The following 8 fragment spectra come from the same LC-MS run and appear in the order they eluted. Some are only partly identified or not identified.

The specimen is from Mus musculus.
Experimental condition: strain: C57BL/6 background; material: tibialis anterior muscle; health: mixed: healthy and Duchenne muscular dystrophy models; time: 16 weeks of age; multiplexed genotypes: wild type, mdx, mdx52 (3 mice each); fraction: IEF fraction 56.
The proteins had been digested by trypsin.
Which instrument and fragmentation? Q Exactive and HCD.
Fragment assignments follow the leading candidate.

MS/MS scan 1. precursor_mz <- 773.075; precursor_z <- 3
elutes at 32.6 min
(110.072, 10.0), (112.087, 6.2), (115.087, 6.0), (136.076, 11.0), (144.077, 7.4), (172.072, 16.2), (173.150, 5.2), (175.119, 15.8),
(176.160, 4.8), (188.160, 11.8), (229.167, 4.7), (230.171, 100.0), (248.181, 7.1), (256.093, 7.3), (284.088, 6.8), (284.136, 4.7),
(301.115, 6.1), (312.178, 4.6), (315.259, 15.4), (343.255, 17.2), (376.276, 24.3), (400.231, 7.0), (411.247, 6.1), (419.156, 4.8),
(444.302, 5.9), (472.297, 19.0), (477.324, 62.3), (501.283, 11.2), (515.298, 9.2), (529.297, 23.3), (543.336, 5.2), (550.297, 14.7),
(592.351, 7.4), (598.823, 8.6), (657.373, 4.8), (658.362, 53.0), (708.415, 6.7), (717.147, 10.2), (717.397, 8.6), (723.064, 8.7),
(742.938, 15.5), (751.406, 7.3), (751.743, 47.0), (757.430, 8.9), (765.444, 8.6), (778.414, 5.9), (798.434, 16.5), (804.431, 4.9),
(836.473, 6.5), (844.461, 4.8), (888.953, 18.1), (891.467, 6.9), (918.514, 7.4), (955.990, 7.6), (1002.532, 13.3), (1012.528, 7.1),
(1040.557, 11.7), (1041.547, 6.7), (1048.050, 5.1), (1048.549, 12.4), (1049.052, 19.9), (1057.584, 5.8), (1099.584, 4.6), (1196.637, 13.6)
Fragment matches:
| m/z | ion |
|---|---|
| 230.171 | tag ion |
| 477.324 | y2 |
| 658.362 | b4 |
| 376.276 | y1 |
| 472.297 | b2 |
| 343.255 | b1 |
| 315.259 | a1 |
| 1196.637 | b10 |
| 1002.532 | b8 |
| 757.430 | b5 |
| 444.302 | a2 |
| 543.336 | b3 |
| 844.461 | b6 |
| 1099.584 | b9 |
Assignment: (tmt)-LEADVSGTPPPTMEWTK(tmt) (0.75)

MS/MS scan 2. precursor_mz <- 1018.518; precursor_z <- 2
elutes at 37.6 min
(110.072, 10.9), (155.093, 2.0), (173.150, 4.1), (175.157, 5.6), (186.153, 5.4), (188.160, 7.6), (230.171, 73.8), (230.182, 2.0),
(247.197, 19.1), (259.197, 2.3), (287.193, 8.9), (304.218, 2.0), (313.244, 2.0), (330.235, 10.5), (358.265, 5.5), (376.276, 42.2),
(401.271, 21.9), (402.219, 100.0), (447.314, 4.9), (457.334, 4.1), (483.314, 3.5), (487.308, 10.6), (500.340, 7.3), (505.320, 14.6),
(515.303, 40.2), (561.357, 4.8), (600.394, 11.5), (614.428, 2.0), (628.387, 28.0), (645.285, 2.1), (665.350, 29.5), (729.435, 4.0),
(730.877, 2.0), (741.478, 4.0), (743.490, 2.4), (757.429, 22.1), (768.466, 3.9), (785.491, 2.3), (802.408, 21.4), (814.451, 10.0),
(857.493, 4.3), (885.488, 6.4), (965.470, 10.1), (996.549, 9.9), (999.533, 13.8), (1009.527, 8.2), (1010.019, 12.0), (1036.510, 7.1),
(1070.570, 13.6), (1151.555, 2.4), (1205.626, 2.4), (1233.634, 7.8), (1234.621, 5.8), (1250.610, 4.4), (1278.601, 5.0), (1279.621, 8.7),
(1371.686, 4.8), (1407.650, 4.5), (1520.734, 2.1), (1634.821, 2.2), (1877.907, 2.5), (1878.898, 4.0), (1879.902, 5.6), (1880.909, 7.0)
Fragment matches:
| m/z | ion |
|---|---|
| 402.219 | b2 |
| 230.171 | tag ion |
| 376.276 | y1 |
| 515.303 | b3 |
| 665.350 | y3 |
| 628.387 | b4 |
| 757.429 | b5 |
| 802.408 | y4 |
| 505.320 | y2 |
| 999.533 | b8 |
| 1070.570 | b9 |
| 600.394 | a4 |
| 110.072 | imm. H |
| 487.308 | a3 |
| 965.470 | y5 |
| 814.451 | b6 |
| 287.193 | b1 |
| 1233.634 | b10 |
| 1036.510 | y6 |
| 885.488 | b7 |
| 358.265 | y1-H2O |
| 1278.601 | y9 |
| 1407.650 | y10 |
| 857.493 | a7 |
| 729.435 | a5 |
| 259.197 | a1 |
| 1520.734 | y11 |
Assignment: (tmt)-GDLLEGANAYHC(cam)EK(tmt) via the M+1 peak (0.90)
Mods: a TMT 6/10/11-plex tag on the N-terminus, carbamidomethylation on C12 and a TMT 6/10/11-plex tag on K14

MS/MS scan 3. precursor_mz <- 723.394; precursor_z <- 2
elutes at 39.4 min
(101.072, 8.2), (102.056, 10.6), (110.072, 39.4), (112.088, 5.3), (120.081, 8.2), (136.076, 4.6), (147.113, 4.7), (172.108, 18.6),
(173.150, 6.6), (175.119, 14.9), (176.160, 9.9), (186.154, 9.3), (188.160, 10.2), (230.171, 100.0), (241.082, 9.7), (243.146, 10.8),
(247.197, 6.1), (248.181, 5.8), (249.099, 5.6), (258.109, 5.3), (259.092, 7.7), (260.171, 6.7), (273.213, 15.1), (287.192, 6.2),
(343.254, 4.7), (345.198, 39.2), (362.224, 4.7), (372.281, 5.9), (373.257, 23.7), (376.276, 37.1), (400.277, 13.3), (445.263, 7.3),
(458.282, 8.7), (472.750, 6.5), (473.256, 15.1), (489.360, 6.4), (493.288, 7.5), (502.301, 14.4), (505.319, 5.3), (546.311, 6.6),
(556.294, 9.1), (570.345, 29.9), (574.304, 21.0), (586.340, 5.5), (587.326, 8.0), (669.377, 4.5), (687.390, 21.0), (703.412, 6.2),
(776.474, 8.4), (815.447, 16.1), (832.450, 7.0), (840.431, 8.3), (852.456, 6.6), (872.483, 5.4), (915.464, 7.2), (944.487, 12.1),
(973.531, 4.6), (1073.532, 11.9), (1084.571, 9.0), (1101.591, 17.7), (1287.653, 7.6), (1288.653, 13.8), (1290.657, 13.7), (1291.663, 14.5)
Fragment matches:
| m/z | ion |
|---|---|
| 230.171 | tag ion |
| 345.198 | b1 |
| 373.257 | y3 |
| 574.304 | b3 |
| 687.390 | b4 |
| 172.108 | y1-NH3 |
| 1101.591 | y9 |
| 815.447 | b5 |
| 473.256 | b2 |
| 502.301 | y4 |
| 944.487 | b6 |
| 1073.532 | b7 |
| 243.146 | y2-NH3 |
| 102.056 | imm. E |
| 556.294 | b3-H2O |
| 1084.571 | y9-NH3 |
| 101.072 | imm. Q |
| 445.263 | a2 |
| 260.171 | y2 |
| 546.311 | a3 |
| 872.483 | y7 |
| 973.531 | y8 |
| 669.377 | b4-H2O |
Assignment: (tmt)-DQTLQEELAR(me) (0.75)

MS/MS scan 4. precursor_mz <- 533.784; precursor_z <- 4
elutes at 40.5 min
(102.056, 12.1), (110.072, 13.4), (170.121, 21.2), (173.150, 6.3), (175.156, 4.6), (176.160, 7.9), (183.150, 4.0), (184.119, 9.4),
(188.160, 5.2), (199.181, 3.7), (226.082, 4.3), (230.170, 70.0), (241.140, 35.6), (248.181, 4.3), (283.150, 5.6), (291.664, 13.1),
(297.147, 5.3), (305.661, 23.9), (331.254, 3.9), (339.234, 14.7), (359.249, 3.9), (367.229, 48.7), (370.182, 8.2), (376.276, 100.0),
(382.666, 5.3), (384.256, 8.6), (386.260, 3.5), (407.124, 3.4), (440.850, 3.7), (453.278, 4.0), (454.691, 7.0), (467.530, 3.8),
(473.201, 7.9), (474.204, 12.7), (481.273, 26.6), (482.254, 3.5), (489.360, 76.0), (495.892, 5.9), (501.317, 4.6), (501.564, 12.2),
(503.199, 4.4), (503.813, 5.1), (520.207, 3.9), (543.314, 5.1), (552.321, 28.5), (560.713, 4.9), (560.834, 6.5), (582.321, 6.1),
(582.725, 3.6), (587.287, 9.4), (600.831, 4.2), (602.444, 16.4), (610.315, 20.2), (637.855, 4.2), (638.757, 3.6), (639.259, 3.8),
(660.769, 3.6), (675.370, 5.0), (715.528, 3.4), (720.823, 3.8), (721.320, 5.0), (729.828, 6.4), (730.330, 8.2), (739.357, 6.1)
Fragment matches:
| m/z | ion |
|---|---|
| 376.276 | y1 |
| 489.360 | y2 |
| 230.170 | tag ion |
| 367.229 | b1 |
| 241.140 | b2²⁺ |
| 481.273 | b2 |
| 305.661 | b3²⁺ |
| 610.315 | b3 |
| 602.444 | y3 |
| 339.234 | a1 |
| 110.072 | imm. H |
| 102.056 | imm. E |
| 184.119 | b1²⁺ |
| 370.182 | b4²⁺ |
| 739.357 | b4 |
| 582.321 | a3 |
| 297.147 | b3-NH3²⁺ |
| 637.855 | y10-H2O²⁺ |
| 453.278 | a2 |
| 359.249 | y1-NH3 |
| 660.769 | b10²⁺ |
| 582.725 | b8²⁺ |
| 715.528 | y4 |
Assignment: (tmt)-HNEETGDNVGPLIIK(tmt) plus a calcium ion in place of two protons (+37.947 Da), site not determined (0.90)
Protein: CDGSH iron-sulfur domain-containing protein 1 (Cisd1, Q91WS0)
Protein's organism: Mus musculus

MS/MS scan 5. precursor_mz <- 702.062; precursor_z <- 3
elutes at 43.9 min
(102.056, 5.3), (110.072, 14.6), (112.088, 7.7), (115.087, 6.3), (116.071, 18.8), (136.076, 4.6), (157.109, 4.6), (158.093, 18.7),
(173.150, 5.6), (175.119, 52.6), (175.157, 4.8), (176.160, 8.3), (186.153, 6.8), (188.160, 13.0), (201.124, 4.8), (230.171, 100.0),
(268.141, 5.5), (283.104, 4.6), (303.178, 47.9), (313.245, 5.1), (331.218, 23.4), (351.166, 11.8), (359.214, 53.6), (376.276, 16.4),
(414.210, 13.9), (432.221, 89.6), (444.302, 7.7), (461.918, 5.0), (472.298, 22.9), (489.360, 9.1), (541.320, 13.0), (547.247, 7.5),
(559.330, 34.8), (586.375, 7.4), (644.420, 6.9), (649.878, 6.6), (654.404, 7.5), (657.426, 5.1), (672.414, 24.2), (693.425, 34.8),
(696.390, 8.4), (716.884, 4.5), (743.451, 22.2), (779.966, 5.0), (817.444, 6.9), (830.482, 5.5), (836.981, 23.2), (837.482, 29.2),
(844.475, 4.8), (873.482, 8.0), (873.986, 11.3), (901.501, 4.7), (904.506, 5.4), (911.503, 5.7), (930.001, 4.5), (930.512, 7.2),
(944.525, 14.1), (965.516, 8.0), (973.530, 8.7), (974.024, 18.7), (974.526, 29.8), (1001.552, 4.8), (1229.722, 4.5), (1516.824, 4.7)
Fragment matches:
| m/z | ion |
|---|---|
| 230.171 | tag ion |
| 432.221 | y4 |
| 359.214 | b1 |
| 175.119 | y1 |
| 303.178 | y3 |
| 559.330 | b3 |
| 837.482 | b11²⁺+i |
| 672.414 | b4 |
| 331.218 | a1 |
| 836.981 | b11²⁺ |
| 472.298 | b2 |
| 743.451 | b5 |
| 158.093 | y1-NH3 |
| 944.525 | b7 |
| 414.210 | y4-H2O |
| 541.320 | b3-H2O |
| 873.986 | y14²⁺+i |
| 696.390 | precursor-NH3³⁺ |
| 873.482 | y14²⁺ |
| 444.302 | a2 |
| 112.088 | imm. R-NH3 |
| 547.247 | y5 |
| 654.404 | b4-H2O |
| 586.375 | internal LK(tmt)D |
| 644.420 | a4 |
| 830.482 | b6 |
| 904.506 | y6 |
| 102.056 | imm. E |
| 201.124 | internal LS |
| 901.501 | b12²⁺ |
| 157.109 | y1-H2O |
| 716.884 | y11²⁺ |
Assignment: (tmt)-ELSLASNE(me)LK(tmt)DEGAR (0.85)
Mods: a TMT 6/10/11-plex tag on the N-terminus, methylation on E8 and a TMT 6/10/11-plex tag on K10
Protein: Ribonuclease inhibitor (Rnh1, Q91VI7)
Protein's organism: Mus musculus

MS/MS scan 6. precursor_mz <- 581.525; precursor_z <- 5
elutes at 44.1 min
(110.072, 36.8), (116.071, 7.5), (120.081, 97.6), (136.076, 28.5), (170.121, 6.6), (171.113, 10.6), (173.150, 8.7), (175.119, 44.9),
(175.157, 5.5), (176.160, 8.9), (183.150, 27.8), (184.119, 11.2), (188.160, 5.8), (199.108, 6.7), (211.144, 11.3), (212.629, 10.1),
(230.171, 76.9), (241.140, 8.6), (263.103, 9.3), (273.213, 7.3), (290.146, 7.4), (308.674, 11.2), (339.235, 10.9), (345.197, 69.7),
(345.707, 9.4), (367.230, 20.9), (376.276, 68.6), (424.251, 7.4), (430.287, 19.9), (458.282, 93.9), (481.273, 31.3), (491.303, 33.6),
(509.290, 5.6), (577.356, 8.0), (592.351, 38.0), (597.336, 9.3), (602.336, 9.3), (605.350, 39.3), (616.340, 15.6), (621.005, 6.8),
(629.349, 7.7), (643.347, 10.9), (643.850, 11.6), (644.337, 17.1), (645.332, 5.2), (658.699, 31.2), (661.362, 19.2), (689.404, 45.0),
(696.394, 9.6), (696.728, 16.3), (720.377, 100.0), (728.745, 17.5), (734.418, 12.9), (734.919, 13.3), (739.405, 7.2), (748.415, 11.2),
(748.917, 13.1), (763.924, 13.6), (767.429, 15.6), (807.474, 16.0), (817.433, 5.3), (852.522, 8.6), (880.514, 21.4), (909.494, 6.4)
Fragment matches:
| m/z | ion |
|---|---|
| 720.377 | b4 |
| 120.081 | imm. F |
| 458.282 | b2 |
| 230.171 | tag ion |
| 345.197 | b1 |
| 376.276 | y1 |
| 689.404 | y4 |
| 605.350 | b3 |
| 592.351 | y3 |
| 110.072 | imm. H |
| 491.303 | y2 |
| 658.699 | y13³⁺ |
| 136.076 | imm. Y |
| 183.150 | internal PI-CO |
| 430.287 | a2 |
| 728.745 | y15³⁺ |
| 696.728 | y14³⁺+i |
| 211.144 | internal PI |
| 171.113 | internal PT-CO |
| 696.394 | y14³⁺ |
| 263.103 | internal FD |
| 577.356 | a3 |
| 621.005 | y12³⁺ |
| 199.108 | internal PT |
| 817.433 | b5 |
Assignment: (tmt)-DLFDPIIQ(deam)DRHGGYK(tmt)PTDK(tmt) (0.75); else (tmt)-DLFDPIIQDRHGGYK(tmt)PTDK(tmt) via the M+1 peak (0.15)
Protein: Creatine kinase M-type (Ckm, P07310)
Protein's organism: Mus musculus

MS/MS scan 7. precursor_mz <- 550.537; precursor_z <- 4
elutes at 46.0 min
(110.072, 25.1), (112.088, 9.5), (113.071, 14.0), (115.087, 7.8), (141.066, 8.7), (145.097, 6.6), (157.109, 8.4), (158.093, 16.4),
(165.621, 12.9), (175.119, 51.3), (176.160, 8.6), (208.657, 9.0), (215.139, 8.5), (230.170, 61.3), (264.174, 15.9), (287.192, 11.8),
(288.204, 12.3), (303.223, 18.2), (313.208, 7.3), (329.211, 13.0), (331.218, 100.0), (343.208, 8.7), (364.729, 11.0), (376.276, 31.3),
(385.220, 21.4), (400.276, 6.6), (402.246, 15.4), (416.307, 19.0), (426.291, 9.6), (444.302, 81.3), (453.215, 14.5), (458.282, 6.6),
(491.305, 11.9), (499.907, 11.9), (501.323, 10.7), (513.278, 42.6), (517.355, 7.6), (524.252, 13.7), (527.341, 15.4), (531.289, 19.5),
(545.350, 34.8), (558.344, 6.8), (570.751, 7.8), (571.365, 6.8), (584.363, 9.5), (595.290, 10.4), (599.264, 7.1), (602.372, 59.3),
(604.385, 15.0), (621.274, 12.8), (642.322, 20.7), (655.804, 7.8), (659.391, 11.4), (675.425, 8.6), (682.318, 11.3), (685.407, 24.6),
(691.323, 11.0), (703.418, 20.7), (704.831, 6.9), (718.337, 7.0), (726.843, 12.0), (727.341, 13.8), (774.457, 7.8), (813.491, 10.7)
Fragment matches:
| m/z | ion |
|---|---|
| 331.218 | b1 |
| 444.302 | b2 |
| 230.170 | tag ion |
| 602.372 | b4 |
| 175.119 | y1 |
| 513.278 | y4-H2O |
| 545.350 | b3 |
| 685.407 | b5-H2O |
| 385.220 | y3-NH3 |
| 703.418 | b5 |
| 531.289 | y4 |
| 416.307 | a2 |
| 303.223 | a1 |
| 158.093 | y1-NH3 |
| 402.246 | y3 |
| 527.341 | b3-H2O |
| 288.204 | y2 |
| 426.291 | b2-H2O |
| 112.088 | imm. R-NH3 |
| 584.363 | b4-H2O |
| 675.425 | a5 |
| 215.139 | internal LT |
| 157.109 | y1-H2O |
| 570.751 | y9²⁺ |
| 774.457 | b6 |
| 517.355 | a3 |
| 704.831 | y12-NH3²⁺ |
Assignment: (tmt)-TLTGTAALTVQSQEENLR + a potassium ion in place of a proton (+37.956 Da) (site open) (0.90)
Protein: Leukotriene A-4 hydrolase (Lta4h, P24527)
Protein's organism: Mus musculus

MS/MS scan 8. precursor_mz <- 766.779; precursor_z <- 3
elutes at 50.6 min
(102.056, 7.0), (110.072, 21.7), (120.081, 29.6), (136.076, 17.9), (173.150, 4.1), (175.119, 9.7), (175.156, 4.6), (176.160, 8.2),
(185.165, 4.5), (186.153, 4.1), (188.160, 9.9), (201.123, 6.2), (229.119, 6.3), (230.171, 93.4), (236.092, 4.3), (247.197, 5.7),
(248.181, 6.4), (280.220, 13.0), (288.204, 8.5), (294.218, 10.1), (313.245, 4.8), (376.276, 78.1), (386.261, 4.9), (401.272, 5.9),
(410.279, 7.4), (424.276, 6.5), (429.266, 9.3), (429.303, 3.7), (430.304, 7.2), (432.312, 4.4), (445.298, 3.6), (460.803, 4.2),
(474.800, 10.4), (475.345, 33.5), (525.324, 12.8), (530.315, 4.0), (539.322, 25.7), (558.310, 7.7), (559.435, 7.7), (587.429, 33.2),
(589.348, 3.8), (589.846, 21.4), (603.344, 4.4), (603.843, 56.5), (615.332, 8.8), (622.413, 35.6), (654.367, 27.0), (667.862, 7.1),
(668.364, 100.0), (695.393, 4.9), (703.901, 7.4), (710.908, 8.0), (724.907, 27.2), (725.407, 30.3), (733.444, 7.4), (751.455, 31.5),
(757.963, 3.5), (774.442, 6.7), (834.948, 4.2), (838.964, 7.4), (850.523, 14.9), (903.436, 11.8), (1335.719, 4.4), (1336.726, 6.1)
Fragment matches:
| m/z | ion |
|---|---|
| 668.364 | b7²⁺ |
| 230.171 | tag ion |
| 376.276 | y1 |
| 603.843 | b6²⁺ |
| 622.413 | y3 |
| 475.345 | y2 |
| 587.429 | b1 |
| 751.455 | y4 |
| 725.407 | b8²⁺+i |
| 120.081 | imm. F |
| 724.907 | b8²⁺ |
| 539.322 | b5²⁺ |
| 136.076 | imm. Y |
| 850.523 | y5 |
| 474.800 | b4²⁺ |
| 294.218 | b1²⁺ |
| 559.435 | a1 |
| 733.444 | y4-H2O |
| 838.964 | b10²⁺ |
| 102.056 | imm. E |
| 774.442 | b9²⁺ |
| 424.276 | b3²⁺ |
| 229.119 | internal VE |
| 201.123 | internal VE-CO |
| 1336.726 | b7+i |
| 1335.719 | b7 |
| 530.315 | b5-H2O²⁺ |
Assignment: (tmt)-K(tmt)PYTEEELVEFVK(tmt) (0.99)
Mods: a TMT 6/10/11-plex tag on the N-terminus, a TMT 6/10/11-plex tag on K1 and a TMT 6/10/11-plex tag on K13
Protein: Calsequestrin-2 (Casq2, O09161)
Protein's organism: Mus musculus